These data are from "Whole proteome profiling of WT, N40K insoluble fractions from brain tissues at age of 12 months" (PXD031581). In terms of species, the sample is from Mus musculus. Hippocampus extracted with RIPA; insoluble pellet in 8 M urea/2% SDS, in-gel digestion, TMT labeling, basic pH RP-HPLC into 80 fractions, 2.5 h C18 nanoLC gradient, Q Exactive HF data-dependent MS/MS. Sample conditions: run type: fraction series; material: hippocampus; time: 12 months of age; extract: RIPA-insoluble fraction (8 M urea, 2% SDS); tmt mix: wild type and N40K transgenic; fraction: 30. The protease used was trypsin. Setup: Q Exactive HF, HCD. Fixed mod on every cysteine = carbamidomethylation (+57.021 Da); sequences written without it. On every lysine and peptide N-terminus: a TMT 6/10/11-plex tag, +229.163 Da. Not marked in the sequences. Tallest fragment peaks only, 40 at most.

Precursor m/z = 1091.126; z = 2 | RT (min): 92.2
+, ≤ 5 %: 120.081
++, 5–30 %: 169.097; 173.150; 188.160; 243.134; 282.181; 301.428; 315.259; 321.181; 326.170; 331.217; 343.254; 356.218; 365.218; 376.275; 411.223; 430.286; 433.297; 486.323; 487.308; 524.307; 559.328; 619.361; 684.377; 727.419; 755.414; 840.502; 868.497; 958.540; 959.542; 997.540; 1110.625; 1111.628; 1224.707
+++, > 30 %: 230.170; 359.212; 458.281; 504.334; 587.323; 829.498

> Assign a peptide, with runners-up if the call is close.
EVEPALELLEPIDQK, very high

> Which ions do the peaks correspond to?
376.28 = y1; 504.33 = y2; 619.36 = y3; 829.50 = y5; 958.54 = y6; 359.21 = b1; 458.28 = b2; 587.32 = b3; 684.38 = b4; 755.41 = b5; 868.50 = b6; 997.54 = b7; 1110.63 = b8; 486.32 = y2-H2O; 487.31 = y2-NH3; 331.22 = a1; 430.29 = a2; 559.33 = a3; 727.42 = a5; 840.50 = a6; 169.10 = internal PA; 243.13 = internal LE; 282.18 = internal PAL; 326.17 = internal VEP; 356.22 = internal LEL; 411.22 = internal EPAL; 524.31 = internal PALEL; 230.17 = cleaved tag; 959.54 = y6 iso1

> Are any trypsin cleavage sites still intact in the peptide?
There are none.

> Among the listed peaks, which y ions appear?
y1, y2, y3, y5 and y6.

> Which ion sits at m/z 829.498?
At m/z 829.498 the ion is y5, which denotes the last 5 residues (PIDQK), charge 1+.